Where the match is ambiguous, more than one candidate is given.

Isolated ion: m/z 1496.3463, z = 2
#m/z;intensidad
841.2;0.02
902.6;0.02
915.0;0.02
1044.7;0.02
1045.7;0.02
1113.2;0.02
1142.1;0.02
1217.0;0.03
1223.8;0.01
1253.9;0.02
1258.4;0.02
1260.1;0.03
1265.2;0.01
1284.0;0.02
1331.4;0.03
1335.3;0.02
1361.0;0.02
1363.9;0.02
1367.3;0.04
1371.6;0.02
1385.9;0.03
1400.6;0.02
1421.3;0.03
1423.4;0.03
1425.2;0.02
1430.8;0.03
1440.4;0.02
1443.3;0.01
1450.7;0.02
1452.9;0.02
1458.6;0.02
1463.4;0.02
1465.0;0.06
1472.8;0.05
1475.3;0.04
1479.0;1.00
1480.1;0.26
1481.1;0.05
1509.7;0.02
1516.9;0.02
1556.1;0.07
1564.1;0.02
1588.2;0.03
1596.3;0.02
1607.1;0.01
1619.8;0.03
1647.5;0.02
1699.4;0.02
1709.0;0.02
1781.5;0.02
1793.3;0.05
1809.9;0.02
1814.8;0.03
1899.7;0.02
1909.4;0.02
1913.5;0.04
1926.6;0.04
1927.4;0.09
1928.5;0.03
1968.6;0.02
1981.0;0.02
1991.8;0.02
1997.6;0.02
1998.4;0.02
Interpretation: VQEVVLLDVAPLSLGLETAGGVMTTLIPR - 0.90
Modifications: none | Share of listed intensity explained: 1% | Backbone bonds with an ion: 1 of 28 | Measured neutral mass: 2990.678 Da | Order taken from the database: V1-P11, L12-R29
Marked peaks: 915.0 [y18++]

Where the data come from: This sample is of Selaginella moellendorffii origin. The sample: run type: fraction series; material: green tissue; extract: native protein extract, size exclusion chromatography; fraction: SEC fraction 23. The protease used was trypsin. Acquisition instrument: Orbitrap Fusion Lumos. The fragment scans are low resolution (about ±0.5 m/z).